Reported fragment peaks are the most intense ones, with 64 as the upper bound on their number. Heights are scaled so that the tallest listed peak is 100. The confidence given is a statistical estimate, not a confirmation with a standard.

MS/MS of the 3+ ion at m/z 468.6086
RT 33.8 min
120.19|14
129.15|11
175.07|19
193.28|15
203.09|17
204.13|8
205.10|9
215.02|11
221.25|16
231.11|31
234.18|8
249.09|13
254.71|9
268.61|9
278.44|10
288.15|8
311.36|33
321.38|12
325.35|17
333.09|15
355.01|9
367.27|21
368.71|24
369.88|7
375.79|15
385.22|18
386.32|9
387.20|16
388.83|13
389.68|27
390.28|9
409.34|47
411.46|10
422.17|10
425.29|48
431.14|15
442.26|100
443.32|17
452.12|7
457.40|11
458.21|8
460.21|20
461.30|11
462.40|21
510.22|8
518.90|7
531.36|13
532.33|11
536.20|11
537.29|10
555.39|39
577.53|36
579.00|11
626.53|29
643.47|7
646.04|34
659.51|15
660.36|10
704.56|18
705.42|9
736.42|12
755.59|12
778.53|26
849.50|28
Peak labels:
- y1, 175.07
- y2, 288.15
- y3, 385.22
- y3^2+, 193.28
- y4, 442.26
- y5, 555.39
- y6, 626.53
- y7, 755.59
- y10^2+, 577.53
- y11^2+, 646.04
- b4, 536.20
- b5^2+, 325.35
- b6, 778.53
- b6^2+, 389.68
- b7, 849.50
- b7^2+, 425.29
- b9^2+, 510.22
- b2-NH3, 234.18
- y4 isotope, 443.32
Putative peptide: LHREIEALGPIR (0.99)
Mods: none | Mass error: -0.4 ppm | Share of listed intensity explained: 45% | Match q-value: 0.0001 | Observed mass: 1402.804 Da | Order not fixed by the main ion series: R3-E4

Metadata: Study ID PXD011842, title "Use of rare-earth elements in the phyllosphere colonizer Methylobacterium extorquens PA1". The sample was obtained from Methylorubrum extorquens PA1. Recorded for this sample: strain: PA1; material: bacterial cells; setting: in planta (Arabidopsis thaliana phyllosphere). Proteolysis: trypsin. Measured on Orbitrap Fusion (HCD). Fragment masses are of low resolution, good to about 0.5 m/z.